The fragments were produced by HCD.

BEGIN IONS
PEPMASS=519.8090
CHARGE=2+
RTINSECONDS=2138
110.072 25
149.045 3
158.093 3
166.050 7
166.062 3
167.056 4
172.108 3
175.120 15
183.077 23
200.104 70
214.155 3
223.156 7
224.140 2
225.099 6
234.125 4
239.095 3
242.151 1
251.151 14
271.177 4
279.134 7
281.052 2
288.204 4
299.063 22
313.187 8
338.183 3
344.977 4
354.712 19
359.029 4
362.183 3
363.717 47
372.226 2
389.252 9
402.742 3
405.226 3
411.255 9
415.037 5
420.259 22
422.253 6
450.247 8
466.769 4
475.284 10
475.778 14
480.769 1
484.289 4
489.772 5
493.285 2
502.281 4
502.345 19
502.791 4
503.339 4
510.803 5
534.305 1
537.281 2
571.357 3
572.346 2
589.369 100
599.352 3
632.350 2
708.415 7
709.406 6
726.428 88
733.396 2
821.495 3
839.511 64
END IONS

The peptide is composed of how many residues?
A total of 9 residues.

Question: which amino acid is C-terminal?
R = arginine.

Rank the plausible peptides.
AQLHSLTLR
Certainty: 0.99

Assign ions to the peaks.
immonium H (110.072) | y1-17 (158.093) | a2 (172.108) | y1 (175.120) | b2-17 (183.077) | b2 (200.104) | internal-QL-28 (214.155) | internal-LH-28 (223.156) | internal-HS (225.099) | internal-QL (242.151) | internal-LH (251.151) | y2-17 (271.177) | y2 (288.204) | b3 (313.187) | internal-LHS (338.183) | y6-18(2+) (354.712) | y6(2+) (363.717) | y3-17 (372.226) | y3 (389.252) | y7-18(2+) (411.255) | y7(2+) (420.259) | a4 (422.253) | b4 (450.247) | y8-18(2+) (475.284) | y8-17(2+) (475.778) | y8(2+) (484.289) | parent-18(2+) (510.803) | b5 (537.281) | y5-18 (571.357) | y5-17 (572.346) | y5 (589.369) | b6-18 (632.350) | y6-18 (708.415) | y6-17 (709.406) | y6 (726.428) | b7-18 (733.396) | y7-18 (821.495) | y7 (839.511)